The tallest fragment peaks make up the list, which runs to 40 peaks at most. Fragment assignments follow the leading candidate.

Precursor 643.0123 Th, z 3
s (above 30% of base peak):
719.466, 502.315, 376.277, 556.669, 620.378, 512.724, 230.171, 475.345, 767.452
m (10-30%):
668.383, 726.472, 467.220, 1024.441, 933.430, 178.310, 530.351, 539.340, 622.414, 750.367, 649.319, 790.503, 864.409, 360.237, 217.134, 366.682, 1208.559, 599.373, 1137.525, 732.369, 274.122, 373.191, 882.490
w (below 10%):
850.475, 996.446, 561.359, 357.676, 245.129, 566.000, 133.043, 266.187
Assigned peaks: y1 (376.277), y2 (475.345), y3 (622.414), y4 (719.466), y4(2+) (360.237), y5 (790.503), b4 (649.319), b5 (750.367), b6 (864.409), b7 (1024.441), b8 (1137.525), b9 (1208.559), a7 (996.446), immonium C(cam) (133.043), tag ion (230.171)
Candidate: [+229.1629]-ASC[+57.0215]TTNC[+57.0215]LAPFVK[+229.1629]
Match probability: 99%
Also possible: none
Chemical formula: C78[13C]8H141N19[15N]2O24S2 | Error: +2.2 ppm | Bonds covered: 9 of 12 | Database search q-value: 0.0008 | Cleavage: one end was not made by the enzyme | Order not fixed by the main ion series: A1-T4

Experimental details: The specimen is from Arabidopsis thaliana. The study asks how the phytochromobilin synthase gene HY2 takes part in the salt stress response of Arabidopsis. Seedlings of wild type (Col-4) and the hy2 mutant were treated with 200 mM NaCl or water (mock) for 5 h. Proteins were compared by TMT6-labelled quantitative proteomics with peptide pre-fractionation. Seedlings lysed in urea/SDS buffer, FASP digestion, TMT6 labelling, offline pre-fractionation on Ultimate 3000, nano-LC-MS/MS on Orbitrap Fusion Lumos with EASY-nLC; Proteome Discoverer 2.1 and Scaffold Q+. The sample: strain: Col-4; material: seedlings; genotype: wild type; medium: half-strength Murashige and Skoog, 1% sucrose, agar; fraction: 5. Protein digestion was performed with trypsin. Instrument: Orbitrap Fusion Lumos, HCD.